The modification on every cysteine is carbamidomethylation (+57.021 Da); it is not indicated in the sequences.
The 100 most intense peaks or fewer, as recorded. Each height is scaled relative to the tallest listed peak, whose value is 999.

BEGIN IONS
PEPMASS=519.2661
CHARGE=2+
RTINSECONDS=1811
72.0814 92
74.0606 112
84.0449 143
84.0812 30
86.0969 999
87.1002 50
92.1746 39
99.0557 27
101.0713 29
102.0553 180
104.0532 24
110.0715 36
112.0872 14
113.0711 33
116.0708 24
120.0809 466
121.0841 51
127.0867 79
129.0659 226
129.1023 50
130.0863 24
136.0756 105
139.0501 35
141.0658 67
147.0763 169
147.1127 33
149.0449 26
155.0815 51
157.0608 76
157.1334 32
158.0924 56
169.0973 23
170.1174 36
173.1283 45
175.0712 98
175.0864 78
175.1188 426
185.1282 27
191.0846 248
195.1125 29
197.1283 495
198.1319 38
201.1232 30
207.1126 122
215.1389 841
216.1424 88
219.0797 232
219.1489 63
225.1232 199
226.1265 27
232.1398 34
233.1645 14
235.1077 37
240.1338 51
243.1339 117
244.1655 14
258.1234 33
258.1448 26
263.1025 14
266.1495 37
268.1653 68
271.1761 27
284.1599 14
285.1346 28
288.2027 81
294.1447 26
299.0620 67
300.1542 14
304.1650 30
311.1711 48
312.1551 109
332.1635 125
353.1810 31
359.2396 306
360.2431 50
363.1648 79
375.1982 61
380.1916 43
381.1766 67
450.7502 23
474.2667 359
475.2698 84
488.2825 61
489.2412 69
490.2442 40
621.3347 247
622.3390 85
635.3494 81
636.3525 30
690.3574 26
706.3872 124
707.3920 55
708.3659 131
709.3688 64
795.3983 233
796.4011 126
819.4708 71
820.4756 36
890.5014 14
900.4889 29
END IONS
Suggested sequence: ELSSFDALR
Estimated confidence: confident, 99%
Other contenders: nothing close
Formula: C45H72N12O16
Theoretical neutral mass: 1036.5189 Da
Mass error: -1.2 ppm
Protein: Anthranilate synthase component 1 (trpE, B6EJA7)
Residues: 141-149
Organism: Aliivibrio salmonicida
Residues the ladder does not order: E1-L2
Fragment ions:
mz,ion
84.0449,imm(E-18)
86.0969,imm(L/I)
87.1002,imm(L/I) isotope
102.0553,a1
112.0872,imm(R-17)
120.0809,imm(F)
121.0841,imm(F) isotope
147.0763,SS-28 internal
157.0608,SS-18 internal
157.1334,AL-28 internal
158.0924,y1-17
173.1283,LS-28 internal
175.0712,SS internal
175.1188,y1
185.1282,AL internal
201.1232,LS internal
207.1126,SF-28 internal
215.1389,a2
216.1424,a2 isotope
225.1232,b2-18
226.1265,b2-18 isotope
235.1077,SF internal
243.1339,b2
263.1025,FD internal
271.1761,y2-17
288.2027,y2
300.1542,DAL internal
311.1711,y5^2+
312.1551,b3-18
359.2396,y3
360.2431,y3 isotope
474.2667,y4
475.2698,y4 isotope
621.3347,y5
622.3390,y5 isotope
690.3574,y6-18
708.3659,y6
709.3688,y6 isotope
795.3983,y7
796.4011,y7 isotope
Further peaks fit a co-eluting peptide: M(ox)ALAFIAER/2 at m/z 519.28, with b2 219.0797, b3 332.1635, y3 375.1982, y4 488.2825, y5 635.3494, y6 706.3872, y7 819.4708

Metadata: This one is from Aliivibrio salmonicida LFI1238. Sample conditions: strain: LFI1238; medium: minimal medium with 1% beta-chitin as sole carbon source; time: mid-exponential phase. The sample was digested using trypsin. Recorded with HCD fragmentation (instrument: Q Exactive).